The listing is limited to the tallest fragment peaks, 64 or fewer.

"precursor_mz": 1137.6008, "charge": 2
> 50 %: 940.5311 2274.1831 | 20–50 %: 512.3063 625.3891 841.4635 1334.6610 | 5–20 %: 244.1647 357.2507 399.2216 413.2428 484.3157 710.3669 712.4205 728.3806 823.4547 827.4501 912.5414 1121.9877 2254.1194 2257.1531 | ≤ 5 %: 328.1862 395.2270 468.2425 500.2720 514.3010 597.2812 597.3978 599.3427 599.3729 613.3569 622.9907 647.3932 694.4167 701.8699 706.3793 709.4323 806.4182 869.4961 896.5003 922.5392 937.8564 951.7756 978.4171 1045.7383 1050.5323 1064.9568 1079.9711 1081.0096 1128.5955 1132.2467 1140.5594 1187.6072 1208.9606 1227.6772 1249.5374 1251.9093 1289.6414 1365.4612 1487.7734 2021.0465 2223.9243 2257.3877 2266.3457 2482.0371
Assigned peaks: 244.1647: y2 +PK | 357.2507: y3 +L | 599.3729: y5 +EI | 1334.6610: y11 | 399.2216: b4 | 512.3063: b5 +I | 625.3891: b6 +L | 712.4205: b7 +S | 841.4635: b8 +E | 940.5311: b9 +V | 694.4167: b7-H2O | 823.4547: b8-H2O | 597.3978: a6 | 912.5414: a9 | 1128.5955: prec-H2O++ | 2274.1831: prec | 328.1862: int LVD
Best hit: ALVDILSEVPESM[+15.9949]FQEILPK
How sure: 0.90
PTMs: oxidation on M13; Mass error: +0.2 ppm; Matched intensity: 67%; Bond coverage: 9 of 19; Species: Mus musculus; Order not fixed by the main ion series: A1-D4, P10-Q15, E16-I17, P19-K20

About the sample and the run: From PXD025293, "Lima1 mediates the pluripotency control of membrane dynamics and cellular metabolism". The sample was taken from Mus musculus. The sample: treatment: proximity-dependent biotinylation of Lima1 interactors; extract: anti-biotin antibody enrichment of biotinylated peptides. Enzyme: trypsin. Mass spectrometer used: timsTOF Pro. Fragment peaks have been charge-reduced to 1+ wherever their charge could be determined.